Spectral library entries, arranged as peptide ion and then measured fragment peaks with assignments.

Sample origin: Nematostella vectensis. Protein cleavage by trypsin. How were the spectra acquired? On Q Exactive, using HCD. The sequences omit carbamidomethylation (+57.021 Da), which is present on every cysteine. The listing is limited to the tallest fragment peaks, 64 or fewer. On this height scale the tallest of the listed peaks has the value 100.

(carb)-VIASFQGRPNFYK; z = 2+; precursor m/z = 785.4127
m_z: 110.072 | RelativeIntensity: 24
m_z: 115.087 | RelativeIntensity: 24 | id: a1
m_z: 120.081 | RelativeIntensity: 52 | id: immonium F
m_z: 129.102 | RelativeIntensity: 38 | id: y1-H2O
m_z: 130.086 | RelativeIntensity: 21 | id: y1-NH3
m_z: 136.076 | RelativeIntensity: 54 | id: immonium Y
m_z: 143.081 | RelativeIntensity: 52 | id: b1
m_z: 147.113 | RelativeIntensity: 31 | id: y1
m_z: 159.092 | RelativeIntensity: 11
m_z: 169.133 | RelativeIntensity: 9
m_z: 173.128 | RelativeIntensity: 9
m_z: 175.120 | RelativeIntensity: 16
m_z: 185.165 | RelativeIntensity: 12
m_z: 197.128 | RelativeIntensity: 5
m_z: 201.123 | RelativeIntensity: 10
m_z: 212.103 | RelativeIntensity: 5 | id: int. PN
m_z: 213.159 | RelativeIntensity: 12
m_z: 228.171 | RelativeIntensity: 11 | id: a2
m_z: 232.075 | RelativeIntensity: 12
m_z: 256.165 | RelativeIntensity: 100 | id: b2
m_z: 258.145 | RelativeIntensity: 6
m_z: 267.149 | RelativeIntensity: 5
m_z: 270.181 | RelativeIntensity: 11
m_z: 279.134 | RelativeIntensity: 32
m_z: 288.203 | RelativeIntensity: 13
m_z: 310.176 | RelativeIntensity: 25 | id: y2
m_z: 327.202 | RelativeIntensity: 47 | id: b3
m_z: 380.183 | RelativeIntensity: 11
m_z: 396.225 | RelativeIntensity: 22 | id: b4-H2O
m_z: 414.236 | RelativeIntensity: 10 | id: b4
m_z: 497.194 | RelativeIntensity: 5
m_z: 507.265 | RelativeIntensity: 5
m_z: 543.295 | RelativeIntensity: 5 | id: b5-H2O
m_z: 596.262 | RelativeIntensity: 11
m_z: 622.319 | RelativeIntensity: 23 | id: y10^2
m_z: 657.833 | RelativeIntensity: 30 | id: y11^2
m_z: 668.341 | RelativeIntensity: 21 | id: y5
m_z: 714.374 | RelativeIntensity: 42 | id: y12^2
m_z: 735.888 | RelativeIntensity: 13
m_z: 755.392 | RelativeIntensity: 5
m_z: 763.909 | RelativeIntensity: 22
m_z: 776.398 | RelativeIntensity: 10 | id: prec-H2O^2
m_z: 776.902 | RelativeIntensity: 14 | id: prec-NH3^2
m_z: 788.390 | RelativeIntensity: 6
m_z: 792.361 | RelativeIntensity: 10
m_z: 806.413 | RelativeIntensity: 10
m_z: 822.420 | RelativeIntensity: 13
m_z: 859.437 | RelativeIntensity: 5
m_z: 878.955 | RelativeIntensity: 8
m_z: 881.459 | RelativeIntensity: 30 | id: y7
m_z: 883.440 | RelativeIntensity: 5
m_z: 893.467 | RelativeIntensity: 6
m_z: 902.484 | RelativeIntensity: 17 | id: b8
m_z: 903.473 | RelativeIntensity: 10
m_z: 992.497 | RelativeIntensity: 10 | id: y8-NH3
m_z: 1009.517 | RelativeIntensity: 28 | id: y8
m_z: 1156.581 | RelativeIntensity: 29 | id: y9
m_z: 1183.564 | RelativeIntensity: 11
m_z: 1184.583 | RelativeIntensity: 11
m_z: 1243.621 | RelativeIntensity: 43 | id: y10
m_z: 1260.652 | RelativeIntensity: 10 | id: b11
m_z: 1297.635 | RelativeIntensity: 6 | id: y11-NH3
m_z: 1314.651 | RelativeIntensity: 36 | id: y11
m_z: 1424.732 | RelativeIntensity: 6
Conf.: 0.90

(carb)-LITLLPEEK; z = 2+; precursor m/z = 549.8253
m_z: 84.045 | RelativeIntensity: 9 | id: immonium E-H2O
m_z: 84.081 | RelativeIntensity: 10 | id: immonium K-NH3
m_z: 86.097 | RelativeIntensity: 100 | id: immonium L/I
m_z: 97.844 | RelativeIntensity: 2
m_z: 97.937 | RelativeIntensity: 9
m_z: 101.071 | RelativeIntensity: 7
m_z: 102.055 | RelativeIntensity: 2 | id: immonium E
m_z: 110.670 | RelativeIntensity: 2
m_z: 120.081 | RelativeIntensity: 26
m_z: 127.087 | RelativeIntensity: 12
m_z: 129.102 | RelativeIntensity: 44 | id: a1
m_z: 132.131 | RelativeIntensity: 2
m_z: 136.075 | RelativeIntensity: 8
m_z: 145.060 | RelativeIntensity: 4
m_z: 147.113 | RelativeIntensity: 2 | id: y1
m_z: 157.097 | RelativeIntensity: 53 | id: b1
m_z: 169.133 | RelativeIntensity: 12
m_z: 169.146 | RelativeIntensity: 2
m_z: 173.092 | RelativeIntensity: 20
m_z: 175.119 | RelativeIntensity: 3
m_z: 186.801 | RelativeIntensity: 2
m_z: 187.144 | RelativeIntensity: 7 | id: int. IT-CO
m_z: 190.118 | RelativeIntensity: 3
m_z: 197.128 | RelativeIntensity: 5 | id: int. IT-H2O
m_z: 199.180 | RelativeIntensity: 15 | id: int. LL-CO
m_z: 210.025 | RelativeIntensity: 2
m_z: 215.138 | RelativeIntensity: 8 | id: int. IT
m_z: 224.102 | RelativeIntensity: 5
m_z: 227.176 | RelativeIntensity: 3 | id: int. LL
m_z: 229.118 | RelativeIntensity: 2
m_z: 234.145 | RelativeIntensity: 3
m_z: 234.619 | RelativeIntensity: 2
m_z: 242.113 | RelativeIntensity: 3
m_z: 252.849 | RelativeIntensity: 3
m_z: 254.149 | RelativeIntensity: 2
m_z: 258.145 | RelativeIntensity: 3 | id: y2-H2O
m_z: 260.124 | RelativeIntensity: 24
m_z: 270.180 | RelativeIntensity: 16 | id: b2
m_z: 276.155 | RelativeIntensity: 10 | id: y2
m_z: 277.151 | RelativeIntensity: 9
m_z: 310.212 | RelativeIntensity: 4 | id: int. ITL-H2O
m_z: 328.221 | RelativeIntensity: 4 | id: int. ITL
m_z: 353.217 | RelativeIntensity: 19 | id: b3-H2O
m_z: 356.144 | RelativeIntensity: 8 | id: int. PEE
m_z: 371.227 | RelativeIntensity: 4 | id: b3
m_z: 373.225 | RelativeIntensity: 4
m_z: 391.247 | RelativeIntensity: 4
m_z: 401.216 | RelativeIntensity: 4
m_z: 408.244 | RelativeIntensity: 3
m_z: 451.219 | RelativeIntensity: 2
m_z: 459.729 | RelativeIntensity: 3
m_z: 466.302 | RelativeIntensity: 10 | id: b4-H2O
m_z: 502.250 | RelativeIntensity: 53 | id: y4
m_z: 519.316 | RelativeIntensity: 3
m_z: 520.291 | RelativeIntensity: 2
m_z: 521.293 | RelativeIntensity: 2
m_z: 570.723 | RelativeIntensity: 2
m_z: 615.336 | RelativeIntensity: 21 | id: y5
m_z: 649.337 | RelativeIntensity: 2
m_z: 677.343 | RelativeIntensity: 3
m_z: 728.412 | RelativeIntensity: 8 | id: y6
m_z: 829.465 | RelativeIntensity: 28 | id: y7
m_z: 938.328 | RelativeIntensity: 2
m_z: 942.556 | RelativeIntensity: 4 | id: y8
Conf.: 0.90

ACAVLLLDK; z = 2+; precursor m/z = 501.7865
m_z: 70.066 | RelativeIntensity: 25
m_z: 72.081 | RelativeIntensity: 24 | id: immonium V
m_z: 73.356 | RelativeIntensity: 14
m_z: 83.061 | RelativeIntensity: 14
m_z: 84.045 | RelativeIntensity: 12
m_z: 84.081 | RelativeIntensity: 20 | id: immonium K-NH3
m_z: 86.061 | RelativeIntensity: 7
m_z: 86.097 | RelativeIntensity: 90 | id: immonium L/I
m_z: 87.056 | RelativeIntensity: 7
m_z: 89.071 | RelativeIntensity: 100
m_z: 102.055 | RelativeIntensity: 12
m_z: 104.053 | RelativeIntensity: 14
m_z: 110.072 | RelativeIntensity: 52
m_z: 113.071 | RelativeIntensity: 25
m_z: 115.087 | RelativeIntensity: 33
m_z: 120.081 | RelativeIntensity: 28
m_z: 129.102 | RelativeIntensity: 31 | id: y1-H2O
m_z: 130.086 | RelativeIntensity: 10 | id: y1-NH3
m_z: 131.082 | RelativeIntensity: 45
m_z: 133.043 | RelativeIntensity: 9 | id: immonium C(cam)
m_z: 136.076 | RelativeIntensity: 60
m_z: 141.066 | RelativeIntensity: 22
m_z: 147.113 | RelativeIntensity: 26 | id: y1
m_z: 159.076 | RelativeIntensity: 28
m_z: 159.113 | RelativeIntensity: 22
m_z: 167.081 | RelativeIntensity: 7
m_z: 171.113 | RelativeIntensity: 8
m_z: 175.119 | RelativeIntensity: 18
m_z: 185.165 | RelativeIntensity: 7
m_z: 187.108 | RelativeIntensity: 7
m_z: 204.080 | RelativeIntensity: 47 | id: a2
m_z: 212.103 | RelativeIntensity: 33
m_z: 213.160 | RelativeIntensity: 8
m_z: 215.049 | RelativeIntensity: 51
m_z: 215.139 | RelativeIntensity: 9
m_z: 227.175 | RelativeIntensity: 11
m_z: 228.097 | RelativeIntensity: 9
m_z: 232.075 | RelativeIntensity: 73 | id: b2
m_z: 249.160 | RelativeIntensity: 7
m_z: 251.150 | RelativeIntensity: 8
m_z: 262.139 | RelativeIntensity: 28 | id: y2
m_z: 263.631 | RelativeIntensity: 8
m_z: 284.197 | RelativeIntensity: 30 | id: int. AVL
m_z: 285.134 | RelativeIntensity: 7
m_z: 303.112 | RelativeIntensity: 28 | id: b3
m_z: 322.141 | RelativeIntensity: 11
m_z: 322.187 | RelativeIntensity: 75
m_z: 331.144 | RelativeIntensity: 11 | id: int. CAV
m_z: 334.173 | RelativeIntensity: 6
m_z: 375.224 | RelativeIntensity: 30 | id: y3
m_z: 397.280 | RelativeIntensity: 19 | id: int. AVLL
m_z: 398.693 | RelativeIntensity: 9
m_z: 455.215 | RelativeIntensity: 22
m_z: 466.267 | RelativeIntensity: 11 | id: y8^2
m_z: 480.262 | RelativeIntensity: 7
m_z: 488.307 | RelativeIntensity: 20 | id: y4
m_z: 554.249 | RelativeIntensity: 13
m_z: 595.297 | RelativeIntensity: 7
m_z: 601.392 | RelativeIntensity: 31 | id: y5
m_z: 625.292 | RelativeIntensity: 12
m_z: 700.459 | RelativeIntensity: 31 | id: y6
m_z: 771.497 | RelativeIntensity: 61 | id: y7
m_z: 772.360 | RelativeIntensity: 22
m_z: 909.416 | RelativeIntensity: 11
Conf.: 0.99

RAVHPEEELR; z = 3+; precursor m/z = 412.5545
m_z: 85.821 | RelativeIntensity: 2
m_z: 86.097 | RelativeIntensity: 15 | id: immonium L/I
m_z: 97.934 | RelativeIntensity: 6
m_z: 101.071 | RelativeIntensity: 2
m_z: 102.055 | RelativeIntensity: 6 | id: immonium E
m_z: 110.072 | RelativeIntensity: 68 | id: immonium H
m_z: 112.087 | RelativeIntensity: 6 | id: immonium R-NH3
m_z: 113.071 | RelativeIntensity: 1
m_z: 116.071 | RelativeIntensity: 2
m_z: 120.081 | RelativeIntensity: 12
m_z: 129.102 | RelativeIntensity: 20
m_z: 130.086 | RelativeIntensity: 4
m_z: 136.075 | RelativeIntensity: 7
m_z: 139.098 | RelativeIntensity: 1
m_z: 147.113 | RelativeIntensity: 3
m_z: 157.108 | RelativeIntensity: 2 | id: y1-H2O
m_z: 157.133 | RelativeIntensity: 2
m_z: 158.092 | RelativeIntensity: 6 | id: y1-NH3
m_z: 169.098 | RelativeIntensity: 1
m_z: 173.129 | RelativeIntensity: 2
m_z: 175.119 | RelativeIntensity: 19 | id: y1
m_z: 180.087 | RelativeIntensity: 2
m_z: 183.125 | RelativeIntensity: 2
m_z: 199.107 | RelativeIntensity: 25 | id: int. PE-CO
m_z: 218.643 | RelativeIntensity: 19
m_z: 227.102 | RelativeIntensity: 16 | id: int. PE
m_z: 232.640 | RelativeIntensity: 19 | id: b4^2
m_z: 253.721 | RelativeIntensity: 2
m_z: 259.093 | RelativeIntensity: 2 | id: int. EE
m_z: 271.117 | RelativeIntensity: 1
m_z: 271.176 | RelativeIntensity: 2 | id: y2-NH3
m_z: 288.203 | RelativeIntensity: 29 | id: y2
m_z: 299.218 | RelativeIntensity: 14 | id: a3
m_z: 327.213 | RelativeIntensity: 42 | id: b3
m_z: 331.690 | RelativeIntensity: 10
m_z: 345.687 | RelativeIntensity: 11 | id: b6^2
m_z: 356.144 | RelativeIntensity: 7 | id: int. PEE
m_z: 377.690 | RelativeIntensity: 10 | id: y6-H2O^2
m_z: 386.695 | RelativeIntensity: 100 | id: y6^2
m_z: 386.746 | RelativeIntensity: 2
m_z: 392.868 | RelativeIntensity: 2
m_z: 396.212 | RelativeIntensity: 1
m_z: 404.236 | RelativeIntensity: 2
m_z: 406.717 | RelativeIntensity: 1
m_z: 406.877 | RelativeIntensity: 2 | id: prec-NH3^3
m_z: 410.208 | RelativeIntensity: 3 | id: b7^2
m_z: 417.246 | RelativeIntensity: 6 | id: y3
m_z: 419.253 | RelativeIntensity: 3
m_z: 420.283 | RelativeIntensity: 6
m_z: 434.734 | RelativeIntensity: 2
m_z: 436.278 | RelativeIntensity: 43 | id: a4
m_z: 447.246 | RelativeIntensity: 7 | id: b4-NH3
m_z: 464.273 | RelativeIntensity: 98 | id: b4
m_z: 474.731 | RelativeIntensity: 9 | id: b8^2
m_z: 485.186 | RelativeIntensity: 3 | id: int. PEEE
m_z: 505.475 | RelativeIntensity: 2
m_z: 546.289 | RelativeIntensity: 43 | id: y4
m_z: 568.783 | RelativeIntensity: 5
m_z: 657.318 | RelativeIntensity: 9 | id: y5-H2O
m_z: 670.677 | RelativeIntensity: 1
m_z: 675.329 | RelativeIntensity: 46 | id: y5
m_z: 772.382 | RelativeIntensity: 35 | id: y6
m_z: 943.538 | RelativeIntensity: 1
m_z: 972.372 | RelativeIntensity: 2
Conf.: 0.99